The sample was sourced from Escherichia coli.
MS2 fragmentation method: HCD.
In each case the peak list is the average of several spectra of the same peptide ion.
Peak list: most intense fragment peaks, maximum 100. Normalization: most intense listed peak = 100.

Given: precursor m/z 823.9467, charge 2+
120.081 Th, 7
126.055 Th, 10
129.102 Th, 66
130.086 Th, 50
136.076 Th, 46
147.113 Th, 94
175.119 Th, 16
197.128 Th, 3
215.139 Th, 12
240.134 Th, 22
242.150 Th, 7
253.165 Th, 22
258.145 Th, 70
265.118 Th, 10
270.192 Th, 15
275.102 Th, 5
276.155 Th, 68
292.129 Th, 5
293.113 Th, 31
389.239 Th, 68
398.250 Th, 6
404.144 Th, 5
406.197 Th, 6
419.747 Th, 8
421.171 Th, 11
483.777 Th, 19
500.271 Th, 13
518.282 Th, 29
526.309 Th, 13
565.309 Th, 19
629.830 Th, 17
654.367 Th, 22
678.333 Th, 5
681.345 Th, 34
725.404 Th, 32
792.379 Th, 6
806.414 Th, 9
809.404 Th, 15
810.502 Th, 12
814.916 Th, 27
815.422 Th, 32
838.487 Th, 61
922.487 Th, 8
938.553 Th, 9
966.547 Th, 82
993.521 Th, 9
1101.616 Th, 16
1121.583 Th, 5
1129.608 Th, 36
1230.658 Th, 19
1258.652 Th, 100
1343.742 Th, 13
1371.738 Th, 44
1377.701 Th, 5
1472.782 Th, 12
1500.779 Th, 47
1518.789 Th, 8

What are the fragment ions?
147.11 → y1 +K
276.16 → y2 +E
389.24 → y3 +L
518.28 → y4 +E
681.35 → y5 +Y
809.40 → y6 +Q
922.49 → y7 +L
993.52 → y8 +A
1121.58 → y9 +Q
1377.70 → y11 +QQ
270.19 → b2 +LR
398.25 → b3 +Q
526.31 → b4 +Q
654.37 → b5 +Q
725.40 → b6 +A
838.49 → b7 +L
419.75 → b7^2
966.55 → b8 +Q
483.78 → b8^2
1129.61 → b9 +Y
565.31 → b9^2
1258.65 → b10 +E
629.83 → b10^2
1371.74 → b11 +L
1500.78 → b12 +E
129.10 → y1-H2O
130.09 → y1-NH3
258.15 → y2-H2O
500.27 → y4-H2O
792.38 → y6-NH3
253.17 → b2-NH3
810.50 → a7
938.55 → a8
1101.62 → a9
1230.66 → a10
1343.74 → a11
1472.78 → a12
242.15 → internal-LQ
265.12 → internal-YE-CO
275.10 → internal-YE-H2O
292.13 → internal-QY
293.11 → internal-YE
406.20 → internal-YEL
421.17 → internal-QYE
136.08 → imm Y

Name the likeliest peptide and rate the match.
LRQQQALQYELEK (prob. 99%)